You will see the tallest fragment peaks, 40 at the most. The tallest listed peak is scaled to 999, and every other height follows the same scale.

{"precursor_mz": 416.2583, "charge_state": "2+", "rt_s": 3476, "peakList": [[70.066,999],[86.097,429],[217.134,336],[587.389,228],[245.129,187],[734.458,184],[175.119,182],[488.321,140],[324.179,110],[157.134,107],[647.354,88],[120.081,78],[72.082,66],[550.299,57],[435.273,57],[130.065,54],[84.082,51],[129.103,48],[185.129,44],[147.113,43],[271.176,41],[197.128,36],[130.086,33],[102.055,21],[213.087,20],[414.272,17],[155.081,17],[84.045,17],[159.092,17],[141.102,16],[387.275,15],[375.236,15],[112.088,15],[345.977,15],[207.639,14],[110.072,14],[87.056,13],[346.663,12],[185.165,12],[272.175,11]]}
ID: PFVTVLR, probability 0.98
Modified residues: none | Chemical formula: C40H66N10O9 | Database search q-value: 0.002 | Protein: histidine kinase (Pden_3938, A1B910) | Position in protein: 45-51 | Neutral mass: 830.502 Da
Peak annotations: P immonium (70.066), V immonium (72.082), L/I immonium (86.097), R-NH3 immonium (112.088), F immonium (120.081), y1 (175.119), a2 (217.134), b2 (245.129), y2-NH3 (271.176), y3 (387.275), y4 (488.321), y5 (587.389), y6 (734.458)

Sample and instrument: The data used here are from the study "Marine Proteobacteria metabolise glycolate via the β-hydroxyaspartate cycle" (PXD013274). Organism(s): Paracoccus denitrificans PD1222. Sample conditions: strain: PD1222; material: cells; time: mid-exponential phase; extract: SDS lysate, tryptic peptides (SP3). The protein sample was treated with trypsin for digestion. MS instrument: Q Exactive.